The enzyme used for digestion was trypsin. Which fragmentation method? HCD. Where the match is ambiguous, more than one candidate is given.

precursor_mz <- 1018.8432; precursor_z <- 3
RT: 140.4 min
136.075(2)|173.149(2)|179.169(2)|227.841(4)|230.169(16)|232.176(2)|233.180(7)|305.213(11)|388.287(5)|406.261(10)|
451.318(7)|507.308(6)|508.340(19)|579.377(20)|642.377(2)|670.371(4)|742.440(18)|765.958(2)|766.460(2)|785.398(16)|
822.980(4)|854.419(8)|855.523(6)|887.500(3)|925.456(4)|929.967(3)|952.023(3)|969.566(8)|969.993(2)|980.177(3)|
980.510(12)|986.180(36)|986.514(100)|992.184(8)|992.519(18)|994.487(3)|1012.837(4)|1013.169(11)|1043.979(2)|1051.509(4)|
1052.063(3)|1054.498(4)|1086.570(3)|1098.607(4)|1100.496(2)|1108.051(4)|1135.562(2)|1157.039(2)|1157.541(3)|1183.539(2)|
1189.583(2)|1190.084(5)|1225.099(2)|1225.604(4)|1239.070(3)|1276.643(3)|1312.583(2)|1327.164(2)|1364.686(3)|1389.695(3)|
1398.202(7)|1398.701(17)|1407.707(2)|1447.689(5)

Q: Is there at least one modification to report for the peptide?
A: Yes, report a TMTpro tag on the N-terminus, phosphorylation on S5, a TMTpro tag on K11 and a TMTpro tag on K18.

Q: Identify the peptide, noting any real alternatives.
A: (+304.21)-TTYDS(+79.97)AEEENK(+304.21)ENLYAGK(+304.21)
P(correct): 99%
Also possible: none

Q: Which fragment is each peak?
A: imm(Y) (136.075); tag ion (305.213); b1 (406.261); y1 (451.318); b2 (507.308); y2 (508.340); y3 (579.377); a3 (642.377); b3 (670.371); y4 (742.440); y8^2 (765.958); y8^2 M+1 (766.460); b4 (785.398); y9^2 (822.980); b5-H3PO4 (854.419); y5 (855.523); y10^2 (887.500); b6-H3PO4 (925.456); b11-H3PO4^2 (929.967); y11^2 (952.023); y6 (969.566); precursor-H3PO4^3 (986.180); precursor-H3PO4^3 M+1 (986.514); b12-H3PO4^2 (994.487); precursor-H2O^3 (1012.837); precursor-NH3^3 (1013.169); b13-H3PO4^2 (1051.509); y13^2 (1052.063); b7-H3PO4 (1054.498); y14-H3PO4^2 (1086.570); y7 (1098.607); b13^2 (1100.496); b14-H3PO4^2 (1108.051); y14^2 (1135.562); b14^2 (1157.039); b14^2 M+1 (1157.541); b8-H3PO4 (1183.539); b15-H3PO4^2 (1189.583); b15-H3PO4^2 M+1 (1190.084); b16-H3PO4^2 (1225.099); b16-H3PO4^2 M+1 (1225.604); b9-H3PO4 (1312.583)

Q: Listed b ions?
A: b1, b2, b3, b4, b13 and b14.